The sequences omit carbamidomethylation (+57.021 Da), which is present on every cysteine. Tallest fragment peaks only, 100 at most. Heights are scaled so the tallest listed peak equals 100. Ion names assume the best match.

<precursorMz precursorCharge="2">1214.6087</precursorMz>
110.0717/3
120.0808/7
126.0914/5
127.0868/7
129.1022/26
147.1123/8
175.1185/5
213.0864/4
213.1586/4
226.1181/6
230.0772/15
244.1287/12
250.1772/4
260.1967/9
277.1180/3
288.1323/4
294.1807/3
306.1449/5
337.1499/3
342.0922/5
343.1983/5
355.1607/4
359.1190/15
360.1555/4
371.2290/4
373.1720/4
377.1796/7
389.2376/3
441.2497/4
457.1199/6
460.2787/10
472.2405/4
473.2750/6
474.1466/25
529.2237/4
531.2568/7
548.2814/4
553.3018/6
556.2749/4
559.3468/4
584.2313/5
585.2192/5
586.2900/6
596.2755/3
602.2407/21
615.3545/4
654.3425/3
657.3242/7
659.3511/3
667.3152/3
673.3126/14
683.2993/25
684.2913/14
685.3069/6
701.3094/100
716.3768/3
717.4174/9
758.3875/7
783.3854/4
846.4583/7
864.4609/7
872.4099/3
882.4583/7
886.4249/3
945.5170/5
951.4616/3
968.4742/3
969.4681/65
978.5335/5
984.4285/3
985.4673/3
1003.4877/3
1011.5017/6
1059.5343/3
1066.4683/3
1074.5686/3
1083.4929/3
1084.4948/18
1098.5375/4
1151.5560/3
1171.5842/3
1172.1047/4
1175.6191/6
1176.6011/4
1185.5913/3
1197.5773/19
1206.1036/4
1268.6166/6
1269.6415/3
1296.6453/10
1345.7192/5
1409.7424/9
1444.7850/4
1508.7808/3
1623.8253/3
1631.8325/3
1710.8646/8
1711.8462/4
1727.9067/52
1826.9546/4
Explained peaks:
b6 701.3094
y16 1727.9067
y1-H2O 129.1022
b4 474.1466
b6-H2O 683.2993
b5 602.2407
b2 230.0772
b3 359.1190
a6 673.3126
b6-NH3 684.2913
internal-DK 244.1287
y4 460.2787
y2 260.1967
y7 717.4174
y16-NH3 1710.8646
y1 147.1123
y16++ 864.4609
y8 846.4583
internal-PGEVK[Acetyl] 553.3018
y11 1175.6191
b4-NH3 457.1199
b3-NH3 342.0922
y12 1345.7192
b5-NH3 585.2192
internal-DKV 343.1983
b5-H2O 584.2313
y9 945.5170
immonium K(ac)-NH3 126.0914
y5 559.3468
internal-EDK 373.1720
y3-H2O 371.2290
parent-NH3++ 1206.1036
internal-EDK-H2O 355.1607
y13 1444.7850
internal-EDKV 472.2405
y17 1826.9546
b9 984.4285
b10 1083.4929
y10 1074.5686
y3 389.2376
internal-PGEVK[Acetyl]T 654.3425
b10-NH3 1066.4683
Sequences that fit:
* DNEDKVPGEVK[Acetyl]TEVESAVAELK, 99%
Elemental formula: C103H170N26O41
Intensity explained: 58%
Order not fixed by the main ion series: D1-N2, P7-E9, S16-A17

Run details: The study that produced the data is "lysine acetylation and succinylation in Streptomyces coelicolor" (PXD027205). The specimen is from Streptomyces coelicolor. The study maps lysine acetylation and succinylation in Streptomyces coelicolor and tests how deleting the sirtuin-type deacylases CobB1 and CobB2 changes them. Wild type was profiled for the acetylome, and wild type, ∆SccobB1 and ∆SccobB2 were quantified in three biological replicates after antibody enrichment of acetylated or succinylated peptides. The sample: strain: M145; material: mycelium cells; medium: TSB with 50 mM glucose; time: log phase, 2 days. Digestion was done with trypsin. Instrument: Q Exactive HF-X; fragmentation: HCD.